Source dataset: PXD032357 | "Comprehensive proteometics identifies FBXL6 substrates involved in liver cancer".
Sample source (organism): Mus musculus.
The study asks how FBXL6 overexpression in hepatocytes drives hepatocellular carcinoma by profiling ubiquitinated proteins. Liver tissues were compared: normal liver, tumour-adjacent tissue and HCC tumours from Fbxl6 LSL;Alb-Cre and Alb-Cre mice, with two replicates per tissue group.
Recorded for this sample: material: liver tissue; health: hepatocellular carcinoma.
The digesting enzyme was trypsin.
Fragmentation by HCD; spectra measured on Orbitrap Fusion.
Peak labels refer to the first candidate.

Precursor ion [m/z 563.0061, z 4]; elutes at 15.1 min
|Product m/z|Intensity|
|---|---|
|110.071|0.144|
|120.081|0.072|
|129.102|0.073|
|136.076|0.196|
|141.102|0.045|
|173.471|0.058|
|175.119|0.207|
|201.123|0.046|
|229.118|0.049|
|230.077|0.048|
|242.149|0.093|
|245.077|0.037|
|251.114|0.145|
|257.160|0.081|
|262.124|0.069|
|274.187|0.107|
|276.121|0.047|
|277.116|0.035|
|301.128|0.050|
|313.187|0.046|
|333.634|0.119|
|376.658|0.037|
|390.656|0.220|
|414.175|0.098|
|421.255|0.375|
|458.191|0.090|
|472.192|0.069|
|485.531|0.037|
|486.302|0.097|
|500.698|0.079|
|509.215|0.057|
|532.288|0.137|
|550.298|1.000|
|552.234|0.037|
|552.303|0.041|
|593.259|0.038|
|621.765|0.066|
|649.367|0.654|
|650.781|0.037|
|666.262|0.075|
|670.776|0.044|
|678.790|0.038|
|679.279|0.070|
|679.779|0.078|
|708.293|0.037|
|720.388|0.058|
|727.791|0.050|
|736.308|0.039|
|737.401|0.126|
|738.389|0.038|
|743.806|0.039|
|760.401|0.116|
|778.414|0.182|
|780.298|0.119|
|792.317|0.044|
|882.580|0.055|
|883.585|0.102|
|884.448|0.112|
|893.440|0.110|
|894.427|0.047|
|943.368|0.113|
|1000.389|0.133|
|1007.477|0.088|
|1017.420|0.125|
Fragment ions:
  175.119 y1+
  274.187 y2+
  421.255 y3+
  550.298 y4+
  649.367 y5+
  778.414 y6+
  893.440 y7+
  1007.477 y8+
  251.114 b2+
  414.175 b3+
  276.121 b4++
  666.262 b5+
  333.634 b5++
  780.298 b6+
  390.656 b6++
  943.368 b7+
  472.192 b7++
  1000.389 b8+
  500.698 b8++
  621.765 b9++
  678.790 b10++
  736.308 b11++
  257.160 y2-NH3+
  532.288 y4-H2O+
  760.401 y6-H2O+
  727.791 b11-NH3++
  792.317 b12-NH3++
  201.123 int(EV-CO)
  229.118 int(EV)
  230.077 int(DN)
  245.077 int(DE)
  277.116 int(EF)
  301.128 int(HY)
  110.071 Imm-H
  120.081 Imm-F
  136.076 Imm-Y
First choice: (ac)-AHYHDNYGK(gg)NDEVEFVR
Est. probability: 99%
Calculated monoisotopic mass: 2247.9934 Da
Precursor error: +0.9 ppm
Bonds covered: 15 of 16
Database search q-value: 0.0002
From protein: Uricase (Uox, P25688)
Taxon: Mus musculus
Observed mass: 2247.995 Da